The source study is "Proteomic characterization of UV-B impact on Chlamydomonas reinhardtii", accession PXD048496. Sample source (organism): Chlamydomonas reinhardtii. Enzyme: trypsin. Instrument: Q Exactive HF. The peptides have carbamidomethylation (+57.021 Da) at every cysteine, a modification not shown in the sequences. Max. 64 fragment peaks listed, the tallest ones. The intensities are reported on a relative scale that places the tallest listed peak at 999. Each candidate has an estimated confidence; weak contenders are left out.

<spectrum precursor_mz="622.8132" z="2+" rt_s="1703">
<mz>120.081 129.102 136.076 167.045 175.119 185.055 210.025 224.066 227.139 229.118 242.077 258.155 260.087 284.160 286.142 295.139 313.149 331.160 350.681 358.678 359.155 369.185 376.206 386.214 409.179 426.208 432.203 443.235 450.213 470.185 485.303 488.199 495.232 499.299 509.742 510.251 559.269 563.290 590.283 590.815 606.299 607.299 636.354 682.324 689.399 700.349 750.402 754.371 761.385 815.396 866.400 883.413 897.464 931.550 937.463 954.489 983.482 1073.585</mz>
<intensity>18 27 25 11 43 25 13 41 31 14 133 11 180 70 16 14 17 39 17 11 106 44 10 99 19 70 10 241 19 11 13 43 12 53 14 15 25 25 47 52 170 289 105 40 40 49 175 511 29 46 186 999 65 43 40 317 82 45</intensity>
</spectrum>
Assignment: [+27.9949]-VVGFNHIQM[+15.9949]R
Chance of being right: 40%
Also possible: none in contention
Assignments: y1 175.119, y3 450.213, y4 563.290, y5 700.349, y5^2 350.681, y8^2 509.742, b2 227.139, b3 284.160, b6 682.324, y2-CH4SO 258.155, y3-CH4SO 386.214, y3-H2O 432.203, y4-CH4SO 499.299, y5-CH4SO 636.354, y6-CH4SO 750.402, y7-CH4SO 897.464, y8-CH4SO 954.489, precursor-CH4SO^2 590.815, F immonium 120.081